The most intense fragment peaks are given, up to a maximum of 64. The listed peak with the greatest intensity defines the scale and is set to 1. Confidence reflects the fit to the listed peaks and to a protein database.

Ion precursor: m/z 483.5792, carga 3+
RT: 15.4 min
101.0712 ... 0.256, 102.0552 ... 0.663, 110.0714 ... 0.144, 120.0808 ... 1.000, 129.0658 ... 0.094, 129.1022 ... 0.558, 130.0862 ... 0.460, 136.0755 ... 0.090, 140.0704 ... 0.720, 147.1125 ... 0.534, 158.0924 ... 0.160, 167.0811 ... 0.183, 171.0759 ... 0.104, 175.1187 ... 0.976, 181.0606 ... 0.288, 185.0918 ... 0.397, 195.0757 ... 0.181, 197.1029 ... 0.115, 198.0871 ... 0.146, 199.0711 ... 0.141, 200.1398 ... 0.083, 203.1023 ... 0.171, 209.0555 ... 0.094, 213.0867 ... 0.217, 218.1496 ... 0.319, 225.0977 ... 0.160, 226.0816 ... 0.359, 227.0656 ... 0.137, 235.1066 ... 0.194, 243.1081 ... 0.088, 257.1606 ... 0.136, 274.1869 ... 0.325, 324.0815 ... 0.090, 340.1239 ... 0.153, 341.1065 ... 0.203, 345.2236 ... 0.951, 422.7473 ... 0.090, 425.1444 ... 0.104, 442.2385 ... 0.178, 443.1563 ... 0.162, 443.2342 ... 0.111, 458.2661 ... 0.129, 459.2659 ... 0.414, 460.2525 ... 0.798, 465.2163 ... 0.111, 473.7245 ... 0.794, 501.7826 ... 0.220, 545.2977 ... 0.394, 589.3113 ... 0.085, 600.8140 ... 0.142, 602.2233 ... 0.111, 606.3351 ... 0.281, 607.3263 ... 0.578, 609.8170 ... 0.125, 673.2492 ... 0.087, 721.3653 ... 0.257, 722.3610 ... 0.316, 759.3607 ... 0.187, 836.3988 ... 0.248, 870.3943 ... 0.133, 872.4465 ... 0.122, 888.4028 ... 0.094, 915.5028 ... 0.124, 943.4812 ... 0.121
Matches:
- ETESSAVREELAK	high
PTMs: none; Formula: C59H101N17O25; Monoisotopic mass: 1447.7155 Da; Matched intensity: 24%
Peak identities: 102.0552: a1, 129.1022: y1-H2O, 130.0862: y1-NH3, 147.1125: y1, 200.1398: y2-H2O, 203.1023: a2, 213.0867: b2-H2O, 218.1496: y2, 422.7473: y7 2+, 458.2661: y8 2+, 501.7826: y9 2+, 545.2977: y10 2+, 600.8140: y11-H2O 2+, 609.8170: y11 2+

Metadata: Proteins were digested with trypsin. Fragmentation was done with HCD.